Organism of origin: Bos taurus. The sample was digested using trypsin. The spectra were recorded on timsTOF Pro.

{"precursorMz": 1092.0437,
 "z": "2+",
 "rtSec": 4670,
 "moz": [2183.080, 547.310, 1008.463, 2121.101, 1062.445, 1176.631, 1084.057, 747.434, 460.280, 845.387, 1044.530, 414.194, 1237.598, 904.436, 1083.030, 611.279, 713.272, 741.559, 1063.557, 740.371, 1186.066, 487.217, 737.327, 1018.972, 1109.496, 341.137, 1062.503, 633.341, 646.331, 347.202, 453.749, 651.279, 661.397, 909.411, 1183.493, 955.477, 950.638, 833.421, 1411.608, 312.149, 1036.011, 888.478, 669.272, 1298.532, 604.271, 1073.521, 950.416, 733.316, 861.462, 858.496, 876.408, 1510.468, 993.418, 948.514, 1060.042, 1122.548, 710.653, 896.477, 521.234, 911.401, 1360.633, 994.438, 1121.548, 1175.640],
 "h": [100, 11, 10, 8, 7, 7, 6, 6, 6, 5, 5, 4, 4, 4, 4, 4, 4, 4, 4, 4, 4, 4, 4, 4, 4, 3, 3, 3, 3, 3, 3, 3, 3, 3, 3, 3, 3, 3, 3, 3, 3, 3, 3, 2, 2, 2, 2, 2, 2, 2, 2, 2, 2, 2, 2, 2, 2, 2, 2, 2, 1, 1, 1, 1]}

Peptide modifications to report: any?
Yes. To be listed: oxidation on M7.

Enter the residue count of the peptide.
It contains 19 residues.

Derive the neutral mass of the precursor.
2182.073 Da, the result of (m/z minus 1.00728) times 2.

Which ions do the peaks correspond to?
2183.08 [precursor], 547.31 [y5], 1008.46 [b8], 747.43 [y7], 460.28 [y4], 1044.53 [y10-18], 1083.03 [precursor-18^2], 347.20 [y3], 909.41 [b7], 861.46 [y8], 948.51 [y9], 1122.55 [b9 isotope], 1121.55 [b9], 1175.64 [y11]

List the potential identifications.
YLNEELM[Oxidation]VLNSNSISLTAR
Conf.: very high

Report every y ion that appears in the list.
y3, y4, y5, y7, y8, y9 and y11.

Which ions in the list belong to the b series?
b7, b8 and b9.